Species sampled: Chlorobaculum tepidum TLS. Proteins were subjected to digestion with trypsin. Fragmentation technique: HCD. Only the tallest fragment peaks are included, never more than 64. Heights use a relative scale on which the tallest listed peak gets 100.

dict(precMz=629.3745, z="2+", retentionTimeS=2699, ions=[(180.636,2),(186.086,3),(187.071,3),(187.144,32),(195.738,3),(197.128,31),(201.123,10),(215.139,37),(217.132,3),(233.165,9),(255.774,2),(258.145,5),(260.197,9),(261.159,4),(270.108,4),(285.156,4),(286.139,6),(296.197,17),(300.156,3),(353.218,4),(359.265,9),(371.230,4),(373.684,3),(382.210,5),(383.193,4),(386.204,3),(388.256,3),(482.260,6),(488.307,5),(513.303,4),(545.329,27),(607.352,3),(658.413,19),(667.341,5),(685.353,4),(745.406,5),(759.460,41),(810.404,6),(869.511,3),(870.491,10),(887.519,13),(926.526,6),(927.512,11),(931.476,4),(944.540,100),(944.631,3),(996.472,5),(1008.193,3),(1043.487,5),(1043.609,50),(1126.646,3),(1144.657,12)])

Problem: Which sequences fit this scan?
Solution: {"LTVGQTLGEVLK": "99%"}

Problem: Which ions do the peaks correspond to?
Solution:
186.086 GQ internal
187.071 GE internal
187.144 a2
197.128 b2-18
201.123 TV internal
215.139 b2
258.145 TVG internal
260.197 y2
285.156 VGQ internal
286.139 GEV internal
296.197 b3-18
300.156 LGE internal
353.218 b4-18
359.265 y3
371.230 b4
386.204 TVGQ internal
482.260 b5-17
488.307 y4
513.303 y10-18(2+)
545.329 y5
658.413 y6
759.460 y7
869.511 y8-18
870.491 y8-17
887.519 y8
926.526 y9-18
927.512 y9-17
944.540 y9
1043.609 y10
1126.646 y11-18
1144.657 y11

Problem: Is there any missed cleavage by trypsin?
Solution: No, none.

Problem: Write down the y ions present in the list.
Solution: y2, y3, y4, y5, y6, y7, y8, y9, y10 and y11.